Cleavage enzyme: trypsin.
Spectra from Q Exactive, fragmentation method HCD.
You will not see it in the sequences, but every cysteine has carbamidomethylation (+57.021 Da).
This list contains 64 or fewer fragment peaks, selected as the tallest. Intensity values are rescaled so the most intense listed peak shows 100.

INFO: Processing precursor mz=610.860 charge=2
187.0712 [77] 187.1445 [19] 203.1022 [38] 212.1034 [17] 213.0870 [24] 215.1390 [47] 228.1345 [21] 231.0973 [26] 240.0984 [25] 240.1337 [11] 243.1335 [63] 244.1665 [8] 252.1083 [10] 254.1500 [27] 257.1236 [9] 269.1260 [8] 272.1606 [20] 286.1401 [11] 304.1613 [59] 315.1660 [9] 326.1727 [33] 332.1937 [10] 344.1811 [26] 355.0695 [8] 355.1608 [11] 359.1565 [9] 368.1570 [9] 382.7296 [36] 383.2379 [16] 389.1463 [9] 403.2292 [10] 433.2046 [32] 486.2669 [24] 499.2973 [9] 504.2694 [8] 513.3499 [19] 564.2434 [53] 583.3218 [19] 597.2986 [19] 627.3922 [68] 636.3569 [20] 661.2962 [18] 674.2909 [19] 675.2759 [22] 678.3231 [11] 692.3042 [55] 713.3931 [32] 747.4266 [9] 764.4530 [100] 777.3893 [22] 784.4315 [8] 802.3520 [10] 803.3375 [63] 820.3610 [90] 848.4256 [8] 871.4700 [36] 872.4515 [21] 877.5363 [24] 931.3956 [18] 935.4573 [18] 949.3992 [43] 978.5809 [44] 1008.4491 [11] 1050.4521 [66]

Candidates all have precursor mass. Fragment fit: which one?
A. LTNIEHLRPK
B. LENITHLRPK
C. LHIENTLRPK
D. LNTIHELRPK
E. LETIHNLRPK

Best fit: E
For the b and y ions, the match counts are 3 for A, 4 for B, 3 for C, 3 for D and 9 for E.

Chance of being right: 99%
Assignments: 215.1390 [a2], 243.1335 [b2], 244.1665 [y2], 326.1727 [b3-H2O], 344.1811 [b3], 382.7296 [y6^2+], 383.2379 [y3-NH3], 513.3499 [y4], 627.3922 [y5], 747.4266 [y6-NH3], 764.4530 [y6], 877.5363 [y7], 978.5809 [y8]
Looks chimeric with: GITEQQMEER/2 at m/z 610.78, with 272.1606 [b3], 304.1613 [y2], 433.2046 [y3], 564.2434 [y4], 692.3042 [y5], 820.3610 [y6], 949.3992 [y7], 1050.4521 [y8]